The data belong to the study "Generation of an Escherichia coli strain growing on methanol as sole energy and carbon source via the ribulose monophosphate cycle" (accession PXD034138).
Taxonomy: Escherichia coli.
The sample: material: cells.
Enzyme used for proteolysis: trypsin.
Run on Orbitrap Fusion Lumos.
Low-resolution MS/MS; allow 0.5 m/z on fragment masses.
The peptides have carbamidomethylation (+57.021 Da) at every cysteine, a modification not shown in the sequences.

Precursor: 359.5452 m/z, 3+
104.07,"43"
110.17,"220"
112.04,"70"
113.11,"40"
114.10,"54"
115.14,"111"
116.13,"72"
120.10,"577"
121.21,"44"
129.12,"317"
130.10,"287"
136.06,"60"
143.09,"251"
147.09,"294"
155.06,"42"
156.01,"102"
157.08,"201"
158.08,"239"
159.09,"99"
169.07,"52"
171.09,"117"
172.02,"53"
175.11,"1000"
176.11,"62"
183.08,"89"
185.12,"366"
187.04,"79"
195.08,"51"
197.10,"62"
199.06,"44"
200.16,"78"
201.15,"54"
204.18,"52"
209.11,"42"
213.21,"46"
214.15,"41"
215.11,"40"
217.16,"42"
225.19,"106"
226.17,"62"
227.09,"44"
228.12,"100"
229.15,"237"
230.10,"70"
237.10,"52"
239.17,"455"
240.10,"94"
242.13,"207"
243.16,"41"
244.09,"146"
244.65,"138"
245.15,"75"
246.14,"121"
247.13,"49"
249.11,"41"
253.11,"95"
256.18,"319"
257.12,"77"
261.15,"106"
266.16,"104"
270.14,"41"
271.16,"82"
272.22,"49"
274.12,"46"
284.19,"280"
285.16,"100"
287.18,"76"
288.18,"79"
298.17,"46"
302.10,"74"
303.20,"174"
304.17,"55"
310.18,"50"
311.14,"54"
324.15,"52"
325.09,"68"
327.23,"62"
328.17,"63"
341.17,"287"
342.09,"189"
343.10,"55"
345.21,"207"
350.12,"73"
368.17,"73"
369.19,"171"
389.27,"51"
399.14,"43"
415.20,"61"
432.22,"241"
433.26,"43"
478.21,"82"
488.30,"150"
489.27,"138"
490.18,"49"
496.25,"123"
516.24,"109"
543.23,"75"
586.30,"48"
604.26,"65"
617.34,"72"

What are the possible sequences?
VRIFESGLR
How sure: confident
Not ruled out: none

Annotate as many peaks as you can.
120.10 (imm(F)), 157.08 (y1-H2O), 158.08 (y1-NH3), 175.11 (y1), 185.12 (b3++), 228.12 (a2), 239.17 (b2-NH3), 256.18 (b2), 271.16 (y2-NH3), 288.18 (y2), 345.21 (y3), 369.19 (b3), 432.22 (y4), 433.26 (y4 M+1), 516.24 (b4)

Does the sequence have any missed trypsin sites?
Total missed: 1 (after R2).

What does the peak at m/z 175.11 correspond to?
m/z 175.11 is y1: the last residue (R), charge 1+.